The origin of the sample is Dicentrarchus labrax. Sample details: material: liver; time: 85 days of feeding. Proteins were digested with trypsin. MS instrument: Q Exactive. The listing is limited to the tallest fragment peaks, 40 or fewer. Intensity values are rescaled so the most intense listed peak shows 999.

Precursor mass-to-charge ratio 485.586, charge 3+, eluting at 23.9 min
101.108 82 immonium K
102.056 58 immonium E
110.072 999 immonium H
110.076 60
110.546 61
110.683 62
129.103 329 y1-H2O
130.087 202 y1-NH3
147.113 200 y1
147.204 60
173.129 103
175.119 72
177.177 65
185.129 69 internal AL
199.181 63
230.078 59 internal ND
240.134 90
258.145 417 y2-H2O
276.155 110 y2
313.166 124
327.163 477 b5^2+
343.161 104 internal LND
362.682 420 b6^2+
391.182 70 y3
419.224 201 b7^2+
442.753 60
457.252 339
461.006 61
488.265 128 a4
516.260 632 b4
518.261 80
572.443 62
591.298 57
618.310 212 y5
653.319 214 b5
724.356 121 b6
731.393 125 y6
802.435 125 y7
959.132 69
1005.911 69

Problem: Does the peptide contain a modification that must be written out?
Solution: Negative.

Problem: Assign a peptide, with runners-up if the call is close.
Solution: RVMEHALLNDEK
Est. probability: 0.99

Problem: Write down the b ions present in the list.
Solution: b4, b5, b6 and b7.

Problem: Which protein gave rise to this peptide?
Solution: LLGL scribble cell polarity complex component 2 (llgl2, A0A8C4EJI0), residues 967 to 978.

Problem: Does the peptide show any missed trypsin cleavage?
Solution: 1 altogether: after R1.

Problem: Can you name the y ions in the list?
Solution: y1, y2, y3, y5, y6 and y7.